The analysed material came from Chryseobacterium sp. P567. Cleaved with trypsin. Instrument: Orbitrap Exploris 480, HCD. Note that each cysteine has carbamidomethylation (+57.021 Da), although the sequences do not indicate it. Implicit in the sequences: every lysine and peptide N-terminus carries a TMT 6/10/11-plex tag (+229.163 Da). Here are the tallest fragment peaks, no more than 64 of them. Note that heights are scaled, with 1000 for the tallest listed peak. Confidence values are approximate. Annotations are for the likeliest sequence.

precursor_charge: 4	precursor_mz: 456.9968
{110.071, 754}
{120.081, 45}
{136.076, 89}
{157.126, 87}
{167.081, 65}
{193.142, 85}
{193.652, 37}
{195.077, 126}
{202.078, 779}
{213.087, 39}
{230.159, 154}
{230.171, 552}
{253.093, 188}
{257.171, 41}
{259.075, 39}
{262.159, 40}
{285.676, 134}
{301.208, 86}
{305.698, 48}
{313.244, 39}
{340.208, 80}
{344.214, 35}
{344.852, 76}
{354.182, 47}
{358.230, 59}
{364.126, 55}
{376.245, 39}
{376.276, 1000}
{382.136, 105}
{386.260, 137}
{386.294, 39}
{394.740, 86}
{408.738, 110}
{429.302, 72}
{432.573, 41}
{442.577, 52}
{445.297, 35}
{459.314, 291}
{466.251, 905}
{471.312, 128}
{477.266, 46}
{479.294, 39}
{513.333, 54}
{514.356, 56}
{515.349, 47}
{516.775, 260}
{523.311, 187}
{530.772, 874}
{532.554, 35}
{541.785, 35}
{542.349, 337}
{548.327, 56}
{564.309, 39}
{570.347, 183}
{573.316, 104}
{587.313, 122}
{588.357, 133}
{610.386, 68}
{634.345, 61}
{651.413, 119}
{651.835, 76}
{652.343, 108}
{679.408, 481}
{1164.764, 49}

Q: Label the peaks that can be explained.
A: y_1+ +K 376.276, y_2+ +M(ox) 523.311, y_2++ 262.159, b_1+ +A 301.208, b_3+ +IG 471.312, b_4+ +A 542.349, b_5+ +H 679.408, b_5++ 340.208, b_6++ +H 408.738, b_7++ +D 466.251, b_8++ +E 530.772, b_8+++ 354.182, b_9++ +I 587.313, b_10++ +E 651.835, y_2-CH4SO+ 459.314, y_2-CH4SO++ 230.159, y_3-CH4SO+ 588.357, y_3-H2O+ 634.345, a_2+ 386.294, a_4+ 514.356, a_5+ 651.413, int HD 253.093, int HDE-H2O 364.126, int HDE 382.136, imm. H 110.071, whole tag 230.171, b_10++ iso1 652.343

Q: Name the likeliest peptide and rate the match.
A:
#1 AIGAHHDEIEM(ox)K	0.99

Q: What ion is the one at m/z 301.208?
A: For m/z 301.208, the assignment is b_1+: the first residue (A), charge 1+.

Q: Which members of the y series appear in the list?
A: y1 and y2.

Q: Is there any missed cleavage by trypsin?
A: The peptide contains none.